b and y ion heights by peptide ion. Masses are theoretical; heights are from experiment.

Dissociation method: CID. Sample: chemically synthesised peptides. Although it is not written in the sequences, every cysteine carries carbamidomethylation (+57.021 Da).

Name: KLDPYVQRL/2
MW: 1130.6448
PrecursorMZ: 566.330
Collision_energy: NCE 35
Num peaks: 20
242.1863 3 b2+
288.2030 1 y2+
309.1683 1 b5++
357.2133 45 b3+
388.2267 3 y6++
416.2616 3 y3+
422.7318 1 b7++
445.7402 1 y7++
454.2660 1 b4+
500.7823 5 b8++
502.2822 1 y8++
515.3300 3 y4+
617.3293 1 b5+
678.3933 2 y5+
716.3978 1 b6+
775.4461 100 y6+
844.4564 1 b7+
890.4730 20 y7+
1000.5574 1 b8+
1003.5571 11 y8+

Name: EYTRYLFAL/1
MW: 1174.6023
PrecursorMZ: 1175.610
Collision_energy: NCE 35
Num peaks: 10
394.1609 1 b3+
550.2620 19 b4+
626.3548 2 y5+
713.3253 5 b5+
782.4559 4 y6+
826.4094 12 b6+
883.5036 7 y7+
973.4778 18 b7+
1044.5149 59 b8+
1046.5669 100 y8+

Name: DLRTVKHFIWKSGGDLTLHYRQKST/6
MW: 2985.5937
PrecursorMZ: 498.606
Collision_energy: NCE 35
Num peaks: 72
168.0999 1 y3++
193.1133 1 b3++
207.0975 2 y2+
207.1223 2 y5+++
229.1183 4 b2+
232.1292 1 y4++
238.4817 1 b6+++
243.6372 1 b4++
261.4767 3 y6+++
284.1680 2 b7+++
293.1714 1 b5++
310.1797 2 y5++
335.1925 2 y3+
357.2189 13 b6++
370.8855 5 b9+++
378.5403 21 y9+++
385.2194 6 b3+
425.7483 6 b7++
454.5772 11 y11+++
463.2511 6 y4+
473.5844 15 y12+++
486.2671 25 b4+
499.2825 6 b8++
523.6281 4 b13+++
542.6352 23 b14+++
555.8246 49 b9++
567.3067 83 y9++
580.9775 100 b15+++
585.3355 22 b5+
619.3522 98 y5+
623.8488 24 y10++
648.8642 30 b10++
664.0217 9 y17+++
681.3622 14 y11++
690.0494 8 b18+++
709.8730 8 y12++
712.9117 23 b11++
713.0445 23 y18+++
713.4304 76 b6+
735.7358 2 b19+++
738.3837 15 y13++
756.4277 3 b12++
758.7308 5 y19+++
781.8997 8 y14++
782.4155 29 y6+
790.0902 1 b20+++
801.4291 1 y20+++
813.4492 4 b14++
834.4519 1 y21+++
842.1239 1 b21+++
845.9472 2 y15++
850.4894 2 b7+
868.1345 1 y22+++
870.9626 2 b15++
884.8101 1 b22+++
919.4744 3 y7+
927.5047 2 b16++
927.5084 2 b23+++
938.9869 1 y16++
956.5191 1 b24+++
978.0285 1 b17++
995.5289 1 y17++
997.5578 1 b8+
1032.5585 1 y8+
1034.5706 1 b18++
1110.6418 1 b9+
1133.6062 1 y9+
1184.6317 1 b20++
1201.6400 1 y20++
1246.6902 1 y10+
1296.7212 1 b10+
1424.8162 1 b11+

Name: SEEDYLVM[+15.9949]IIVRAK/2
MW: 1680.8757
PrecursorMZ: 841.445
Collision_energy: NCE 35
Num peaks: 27
346.1245 11 b3+
374.2510 51 y3+
461.1514 25 b4+
473.2993 59 y8++
473.3195 59 y4+
586.4035 86 y5+
611.3730 88 y10++
624.2148 23 b5+
668.8865 43 y11++
699.4875 67 y6+
732.8738 28 b12++
733.4078 100 y12++
737.2988 39 b6+
768.3923 29 b13++
836.3672 1 b7+
846.5229 41 y7+
945.5914 85 y8+
983.4026 24 b8+
1058.6754 65 y9+
1096.4867 32 b9+
1209.5708 25 b10+
1221.7388 27 y10+
1308.6392 21 b11+
1336.7657 17 y11+
1464.7402 20 b12+
1465.8083 12 y12+
1535.7775 26 b13+

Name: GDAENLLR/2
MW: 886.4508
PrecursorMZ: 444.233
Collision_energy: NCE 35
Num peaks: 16
173.0557 12 b2+
175.1190 40 y1+
244.0928 15 b3+
288.2030 70 y2+
322.6899 1 y5++
358.2085 76 y6++
373.1354 25 b4+
401.2871 27 y3+
415.7220 7 y7++
487.1783 8 b5+
515.3300 100 y4+
600.2624 24 b6+
644.3726 42 y5+
713.3464 25 b7+
715.4097 44 y6+
830.4366 1 y7+

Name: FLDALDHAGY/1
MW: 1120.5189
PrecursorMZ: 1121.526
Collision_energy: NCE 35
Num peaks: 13
376.1867 1 b3+
447.1987 16 y4+
447.2238 16 b4+
560.3079 2 b5+
562.2256 12 y5+
675.3097 7 y6+
675.3348 7 b6+
746.3468 18 y7+
812.3937 46 b7+
861.3737 9 y8+
883.4308 100 b8+
940.4523 40 b9+
974.4578 1 y9+

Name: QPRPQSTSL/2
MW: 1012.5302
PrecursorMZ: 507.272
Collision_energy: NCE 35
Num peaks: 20
219.1339 100 y2+
226.1186 1 b2+
240.1399 1 b4++
304.1692 1 b5++
320.1816 19 y3+
382.2197 6 b3+
394.7167 1 y7++
398.2090 6 b7++
407.2137 25 y4+
441.7250 38 b8++
443.2431 4 y8++
479.2725 2 b4+
535.2722 1 y5+
607.3311 6 b5+
632.3250 17 y6+
694.3631 5 b6+
788.4261 2 y7+
795.4108 13 b7+
882.4428 3 b8+
885.4789 1 y8+